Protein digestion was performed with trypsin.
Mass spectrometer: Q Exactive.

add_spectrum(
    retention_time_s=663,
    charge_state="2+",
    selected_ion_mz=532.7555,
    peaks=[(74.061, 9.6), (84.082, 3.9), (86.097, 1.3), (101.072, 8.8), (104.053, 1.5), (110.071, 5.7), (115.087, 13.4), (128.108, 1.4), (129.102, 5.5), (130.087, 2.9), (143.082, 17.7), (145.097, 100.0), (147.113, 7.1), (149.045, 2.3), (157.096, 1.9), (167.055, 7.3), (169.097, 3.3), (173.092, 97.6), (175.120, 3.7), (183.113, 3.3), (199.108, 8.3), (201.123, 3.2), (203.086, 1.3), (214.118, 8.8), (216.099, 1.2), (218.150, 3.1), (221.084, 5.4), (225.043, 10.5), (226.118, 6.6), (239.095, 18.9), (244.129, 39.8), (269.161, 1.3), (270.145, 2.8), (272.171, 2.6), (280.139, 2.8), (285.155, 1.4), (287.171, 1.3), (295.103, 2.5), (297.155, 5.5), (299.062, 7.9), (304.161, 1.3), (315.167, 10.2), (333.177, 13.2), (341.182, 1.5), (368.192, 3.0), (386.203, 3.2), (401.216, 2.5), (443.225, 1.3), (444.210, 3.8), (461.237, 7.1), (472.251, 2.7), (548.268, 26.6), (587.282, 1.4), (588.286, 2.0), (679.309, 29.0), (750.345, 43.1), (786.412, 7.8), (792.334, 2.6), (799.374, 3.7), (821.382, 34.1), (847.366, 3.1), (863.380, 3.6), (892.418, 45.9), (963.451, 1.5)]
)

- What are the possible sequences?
  TAAAAMSQGEK (prob. 99%)

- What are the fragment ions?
  74.061  a1
84.082  imm K-NH3
101.072  imm Q
104.053  imm M
115.087  int AA-CO
129.102  y1-H2O
130.087  y1-NH3
143.082  int AA
145.097  a2
147.113  y1
173.092  b2
203.086  int AM
214.118  int AAA
216.099  int SQ
226.118  b3-H2O
244.129  b3
285.155  int AAAA
287.171  a4
297.155  b4-H2O
315.167  b4
333.177  y3
368.192  b5-H2O
386.203  b5
443.225  y4-H2O
444.210  y4-NH3
461.237  y4
548.268  y5
679.309  y6
750.345  y7
821.382  y8
892.418  y9
963.451  y10